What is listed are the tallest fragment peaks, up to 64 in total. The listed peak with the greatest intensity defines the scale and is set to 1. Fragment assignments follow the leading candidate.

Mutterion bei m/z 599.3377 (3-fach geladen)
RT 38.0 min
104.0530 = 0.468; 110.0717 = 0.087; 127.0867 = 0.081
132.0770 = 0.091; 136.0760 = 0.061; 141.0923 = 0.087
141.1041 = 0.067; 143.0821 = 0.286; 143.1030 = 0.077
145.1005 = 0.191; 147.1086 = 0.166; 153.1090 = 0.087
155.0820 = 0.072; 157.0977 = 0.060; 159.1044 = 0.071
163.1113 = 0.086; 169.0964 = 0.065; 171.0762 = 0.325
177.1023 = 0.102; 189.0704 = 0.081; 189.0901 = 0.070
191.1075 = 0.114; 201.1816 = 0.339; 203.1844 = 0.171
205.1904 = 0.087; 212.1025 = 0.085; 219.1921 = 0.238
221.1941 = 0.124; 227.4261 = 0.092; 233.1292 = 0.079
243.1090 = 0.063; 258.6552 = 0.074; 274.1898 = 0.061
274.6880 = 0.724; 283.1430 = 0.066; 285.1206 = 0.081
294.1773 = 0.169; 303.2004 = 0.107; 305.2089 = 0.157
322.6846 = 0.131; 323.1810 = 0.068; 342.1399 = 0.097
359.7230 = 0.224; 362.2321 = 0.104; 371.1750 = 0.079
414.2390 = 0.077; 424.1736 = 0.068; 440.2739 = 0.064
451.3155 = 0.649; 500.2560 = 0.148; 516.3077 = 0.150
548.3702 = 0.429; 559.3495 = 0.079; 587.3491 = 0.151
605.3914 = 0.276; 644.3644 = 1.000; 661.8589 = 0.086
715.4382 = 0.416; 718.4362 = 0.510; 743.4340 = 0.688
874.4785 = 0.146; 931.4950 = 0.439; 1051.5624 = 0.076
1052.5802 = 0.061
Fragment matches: immonium M (104.0530) | PG-CO internal (127.0867) | P(ox)G-CO internal (143.0821) | PG internal (155.0820) | GV internal (157.0977) | P(ox)G internal (171.0762) | MG internal (189.0704) | y2^2 (274.6880) | y3^2 (303.2004) | y4^2 (359.7230) | b1 (362.2321) | y1 (451.3155) | y2 (548.3702) | a3 (559.3495) | b3 (587.3491) | y3 (605.3914) | b4 (644.3644) | a5 (715.4382) | y4 (718.4362) | b5 (743.4340) | b6 (874.4785) | b7 (931.4950)
Top hit: (itraq8)-GQPGVMGFP(ox)GPK(itraq8)
Est. probability: 0.99
Not ruled out: -
PTMs: an iTRAQ 8-plex tag on the N-terminus, oxidation on P9 and an iTRAQ 8-plex tag on K12; Chemical formula: C67[13C]14H130N20[15N]2O21S; Calculated monoisotopic mass: 1794.9912 Da; Mass error: +0.0 ppm; Share of listed intensity explained: 62%; Bonds covered: 10 of 11; Stretches of unproven order: Q2-P3

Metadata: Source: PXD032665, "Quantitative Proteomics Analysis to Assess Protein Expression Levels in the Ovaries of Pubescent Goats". Taxon: Capra hircus. The sample: strain: Anhui white goat; material: ovary; itraq mix: prepubertal and pubertal ovaries. Proteins were subjected to digestion with trypsin. Instrument = Q Exactive HF.